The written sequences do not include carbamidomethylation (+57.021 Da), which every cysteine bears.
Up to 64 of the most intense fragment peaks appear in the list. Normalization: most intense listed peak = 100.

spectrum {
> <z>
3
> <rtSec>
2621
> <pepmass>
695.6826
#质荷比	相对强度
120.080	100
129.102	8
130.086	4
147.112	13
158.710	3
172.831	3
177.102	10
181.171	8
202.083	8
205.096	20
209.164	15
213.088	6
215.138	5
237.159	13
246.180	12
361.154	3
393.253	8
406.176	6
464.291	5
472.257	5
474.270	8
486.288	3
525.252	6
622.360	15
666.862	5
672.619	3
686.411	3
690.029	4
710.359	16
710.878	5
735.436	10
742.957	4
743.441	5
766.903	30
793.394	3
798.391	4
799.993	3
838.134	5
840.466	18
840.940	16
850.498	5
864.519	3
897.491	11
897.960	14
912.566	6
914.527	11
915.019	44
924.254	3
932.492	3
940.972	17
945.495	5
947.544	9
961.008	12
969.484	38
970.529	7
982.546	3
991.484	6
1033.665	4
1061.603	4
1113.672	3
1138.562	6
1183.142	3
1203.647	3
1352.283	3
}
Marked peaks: immonium F (120.08); y1-H2O (129.10); y1-NH3 (130.09); y1 (147.11); a2 (177.10); int. SN (202.08); b2 (205.10); int. PD (213.09); y2 (246.18); y3 (393.25); b4 (406.18); y4 (464.29); y9²⁺ (474.27); y6 (622.36); y13²⁺ (710.36); y7 (735.44); y14²⁺ (766.90); y17²⁺ (940.97); y18²⁺ (969.48)
Call: FGSNFLSRDNPDLGTAFVK
P(correct): 0.99
Error: -3.2 ppm; Cleavages seen: 12 of 18; Order not fixed by the main ion series: S3-N4, S7-N10, P11-D12, G14-T15

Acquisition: Sample origin: Homo sapiens. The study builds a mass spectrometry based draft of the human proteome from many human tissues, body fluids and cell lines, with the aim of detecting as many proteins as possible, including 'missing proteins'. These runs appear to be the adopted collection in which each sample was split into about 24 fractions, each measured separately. The digest was prepared with trypsin. The fragmentation method was HCD.